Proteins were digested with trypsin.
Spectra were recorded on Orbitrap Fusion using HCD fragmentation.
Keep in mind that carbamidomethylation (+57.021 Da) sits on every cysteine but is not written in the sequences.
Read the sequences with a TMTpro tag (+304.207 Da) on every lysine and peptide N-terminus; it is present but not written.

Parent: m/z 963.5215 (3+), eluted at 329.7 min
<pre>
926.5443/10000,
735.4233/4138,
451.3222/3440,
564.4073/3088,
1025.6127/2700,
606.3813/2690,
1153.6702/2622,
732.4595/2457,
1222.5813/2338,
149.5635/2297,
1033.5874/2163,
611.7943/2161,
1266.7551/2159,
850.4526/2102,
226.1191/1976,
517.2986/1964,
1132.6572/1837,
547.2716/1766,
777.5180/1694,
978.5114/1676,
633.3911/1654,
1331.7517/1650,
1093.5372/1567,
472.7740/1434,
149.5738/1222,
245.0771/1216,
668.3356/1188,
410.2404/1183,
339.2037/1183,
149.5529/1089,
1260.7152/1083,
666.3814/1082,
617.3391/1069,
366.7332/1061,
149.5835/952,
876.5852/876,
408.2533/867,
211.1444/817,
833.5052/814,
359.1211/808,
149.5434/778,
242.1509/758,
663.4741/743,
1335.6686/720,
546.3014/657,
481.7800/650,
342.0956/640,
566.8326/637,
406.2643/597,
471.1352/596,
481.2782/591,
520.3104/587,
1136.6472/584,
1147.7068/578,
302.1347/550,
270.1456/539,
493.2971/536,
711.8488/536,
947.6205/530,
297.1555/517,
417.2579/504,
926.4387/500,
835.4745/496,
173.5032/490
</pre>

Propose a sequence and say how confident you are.
TSIEDQDELSSLLQVPLVAGTVNR - almost certain

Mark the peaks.
359.12: DQD internal; 406.26: b1; 493.30: b2; 546.30: y5; 606.38: b3; 617.34: y6; 735.42: b4; 850.45: b5; 926.54: y9; 978.51: b6; 1025.61: y10; 1093.54: b7; 1136.65: y11-NH3; 1153.67: y11; 1222.58: b8; 1266.76: y12; 1335.67: b9
Probably mixed in: NTLVTEAVQAPQLAAEAVNVIK, 3+, precursor 963.23. Ions: 451.32: y1; 520.31: b2; 564.41: y2; 633.39: b3; 663.47: y3; 732.46: b4; 777.52: y4; 833.51: b5; 876.59: y5; 947.62: y6; 1033.59: b7; 1132.66: b8; 1147.71: y8; 1260.72: b9; 1331.75: b10